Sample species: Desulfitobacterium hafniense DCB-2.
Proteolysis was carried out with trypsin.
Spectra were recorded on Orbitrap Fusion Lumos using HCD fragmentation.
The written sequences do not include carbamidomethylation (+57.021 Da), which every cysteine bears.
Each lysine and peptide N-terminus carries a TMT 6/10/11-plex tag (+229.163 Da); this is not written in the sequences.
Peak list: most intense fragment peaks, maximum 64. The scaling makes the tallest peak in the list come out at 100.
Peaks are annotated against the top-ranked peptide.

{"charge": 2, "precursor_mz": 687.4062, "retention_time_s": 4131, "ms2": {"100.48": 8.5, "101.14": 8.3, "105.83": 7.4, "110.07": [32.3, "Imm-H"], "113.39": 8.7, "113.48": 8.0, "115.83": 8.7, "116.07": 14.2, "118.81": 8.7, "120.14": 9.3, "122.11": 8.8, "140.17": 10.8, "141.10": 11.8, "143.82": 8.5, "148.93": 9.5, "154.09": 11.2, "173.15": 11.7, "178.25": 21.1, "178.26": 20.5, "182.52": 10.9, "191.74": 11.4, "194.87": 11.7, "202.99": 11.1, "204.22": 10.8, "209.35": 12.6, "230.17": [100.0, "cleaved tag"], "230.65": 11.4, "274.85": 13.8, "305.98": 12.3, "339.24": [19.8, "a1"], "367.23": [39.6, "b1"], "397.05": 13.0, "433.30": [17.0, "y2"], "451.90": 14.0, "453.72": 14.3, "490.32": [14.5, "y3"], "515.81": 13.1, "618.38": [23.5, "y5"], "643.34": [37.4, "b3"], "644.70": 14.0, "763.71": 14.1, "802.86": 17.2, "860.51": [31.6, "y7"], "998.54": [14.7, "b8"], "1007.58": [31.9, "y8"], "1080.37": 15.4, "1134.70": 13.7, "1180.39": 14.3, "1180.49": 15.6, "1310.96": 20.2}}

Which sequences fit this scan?
1. HFEIGAGGK (99%)

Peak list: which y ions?
y2, y3, y5, y7 and y8.